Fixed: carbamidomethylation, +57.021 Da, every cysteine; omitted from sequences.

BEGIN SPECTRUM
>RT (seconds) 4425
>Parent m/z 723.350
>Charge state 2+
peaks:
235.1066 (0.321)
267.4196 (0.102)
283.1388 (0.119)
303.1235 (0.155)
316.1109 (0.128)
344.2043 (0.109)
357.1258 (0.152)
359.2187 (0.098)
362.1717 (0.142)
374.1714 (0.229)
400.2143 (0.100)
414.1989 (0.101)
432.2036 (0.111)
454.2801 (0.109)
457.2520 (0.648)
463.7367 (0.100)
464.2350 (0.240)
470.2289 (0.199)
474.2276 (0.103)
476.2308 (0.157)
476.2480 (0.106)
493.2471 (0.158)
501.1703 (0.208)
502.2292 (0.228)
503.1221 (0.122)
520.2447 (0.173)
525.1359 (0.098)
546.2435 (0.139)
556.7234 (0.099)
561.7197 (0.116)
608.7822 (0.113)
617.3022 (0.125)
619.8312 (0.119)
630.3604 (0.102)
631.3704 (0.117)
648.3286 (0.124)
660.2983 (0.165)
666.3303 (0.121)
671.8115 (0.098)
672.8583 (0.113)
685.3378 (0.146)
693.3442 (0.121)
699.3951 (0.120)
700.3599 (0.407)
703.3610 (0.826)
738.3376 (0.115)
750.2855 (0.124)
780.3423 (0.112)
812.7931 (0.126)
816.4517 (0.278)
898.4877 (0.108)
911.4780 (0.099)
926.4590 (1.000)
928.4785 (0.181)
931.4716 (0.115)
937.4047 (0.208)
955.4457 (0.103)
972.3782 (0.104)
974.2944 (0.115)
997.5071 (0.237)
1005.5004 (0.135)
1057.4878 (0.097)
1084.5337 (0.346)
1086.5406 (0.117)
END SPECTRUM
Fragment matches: y7 = 703.3610; y8 = 816.4517; y4 = 476.2308; y7-H2O = 685.3378; y9 = 931.4716; y8-NH3++ = 400.2143
Candidates:
1. VNWDDIGGLEEAK (0.90)
PTMs: none | Intensity explained: 14% | Backbone bonds with an ion: 4 of 12 | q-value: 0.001 | Source protein: Peroxisomal ATPase pex6 (pex6, O13764) | Protein's organism: Schizosaccharomyces pombe | Residues the ladder does not order: V1-D4, G7-L9, E10-K13

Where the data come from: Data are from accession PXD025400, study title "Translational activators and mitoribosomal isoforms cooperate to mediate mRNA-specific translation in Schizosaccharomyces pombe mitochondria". The sample analysed here came from Schizosaccharomyces pombe 927. Sample details: material: mitochondria; extract: anti-cMyc immunoprecipitate. enzyme=trypsin. Instrument for these spectra: timsTOF Pro.